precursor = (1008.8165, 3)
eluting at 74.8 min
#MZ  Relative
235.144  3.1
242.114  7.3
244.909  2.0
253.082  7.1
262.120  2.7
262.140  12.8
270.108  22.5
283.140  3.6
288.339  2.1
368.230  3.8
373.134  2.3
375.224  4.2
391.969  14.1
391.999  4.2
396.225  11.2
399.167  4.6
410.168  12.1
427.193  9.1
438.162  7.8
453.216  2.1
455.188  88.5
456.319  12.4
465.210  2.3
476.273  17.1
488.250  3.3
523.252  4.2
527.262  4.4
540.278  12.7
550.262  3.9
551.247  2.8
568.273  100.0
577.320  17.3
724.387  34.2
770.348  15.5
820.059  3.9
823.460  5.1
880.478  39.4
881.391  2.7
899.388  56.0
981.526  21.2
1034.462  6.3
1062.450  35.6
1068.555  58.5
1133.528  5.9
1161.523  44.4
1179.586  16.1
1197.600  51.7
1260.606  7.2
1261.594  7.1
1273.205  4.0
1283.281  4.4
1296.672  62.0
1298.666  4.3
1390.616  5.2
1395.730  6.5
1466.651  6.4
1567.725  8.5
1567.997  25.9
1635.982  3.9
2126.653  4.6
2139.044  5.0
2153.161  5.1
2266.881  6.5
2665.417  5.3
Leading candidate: [+57.0215]-DPANIPWDKDGAEYVVESTGVFTTIDK
Confidence: 0.60
Lower-ranked matches: none of these 0.40
Observed mass: 3023.428 Da
Labelled peaks: b5 at 568.273, b4 at 455.188, y12 at 1296.672, y10 at 1068.555, y11 at 1197.600, y8 at 880.478, y6 at 724.387, b2 at 270.108, y9 at 981.526, y5 at 577.320, y4 at 476.273, y11-H2O at 1179.586, y2 at 262.140, a5 at 540.278, int. PANI at 396.225, a4 at 427.193, b4-NH3 at 438.162, a2 at 242.114, y13 at 1395.730, b13 at 1466.651, y7 at 823.460, int. PWD at 399.167, int. PWDK at 527.262, y3 at 375.224, b5-H2O at 550.262, int. PAN at 283.140, b5-NH3 at 551.247, int. DGAE at 373.134

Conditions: Species sampled: Schistosoma mansoni. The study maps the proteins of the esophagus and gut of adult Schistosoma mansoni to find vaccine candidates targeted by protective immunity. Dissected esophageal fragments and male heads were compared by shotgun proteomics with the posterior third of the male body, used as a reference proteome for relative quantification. Experimental condition: material: esophageal fragment; time: adult, 45 days after mouse infection. Digested with trypsin.